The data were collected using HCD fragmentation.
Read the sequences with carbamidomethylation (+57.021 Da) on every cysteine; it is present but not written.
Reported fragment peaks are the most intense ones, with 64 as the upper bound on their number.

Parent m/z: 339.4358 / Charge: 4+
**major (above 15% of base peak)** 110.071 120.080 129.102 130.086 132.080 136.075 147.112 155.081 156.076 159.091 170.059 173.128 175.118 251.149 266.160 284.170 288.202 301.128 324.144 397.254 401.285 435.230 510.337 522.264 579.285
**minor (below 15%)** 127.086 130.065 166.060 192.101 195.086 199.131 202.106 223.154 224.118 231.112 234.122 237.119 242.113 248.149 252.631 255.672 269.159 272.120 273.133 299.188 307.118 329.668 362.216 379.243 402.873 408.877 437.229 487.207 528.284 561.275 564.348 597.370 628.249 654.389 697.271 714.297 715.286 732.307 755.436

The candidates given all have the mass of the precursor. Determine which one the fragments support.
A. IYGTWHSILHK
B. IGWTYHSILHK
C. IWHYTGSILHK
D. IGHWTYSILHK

Chosen: C (IWHYTGSILHK).

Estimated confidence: 0.99
Fragment assignments:
110.071: H immonium
159.091: W immonium
136.075: Y immonium
397.254: y3
284.170: y2
266.160: y2-H2O
129.102: y1-H2O
147.112: y1
130.086: y1-NH3
510.337: y4
487.207: WHY internal
654.389: y6
597.370: y5
379.243: y3-H2O
528.284: y9^2+
199.131: y3^2+
437.229: b3
755.436: y7
255.672: y4^2+
299.188: y5^2+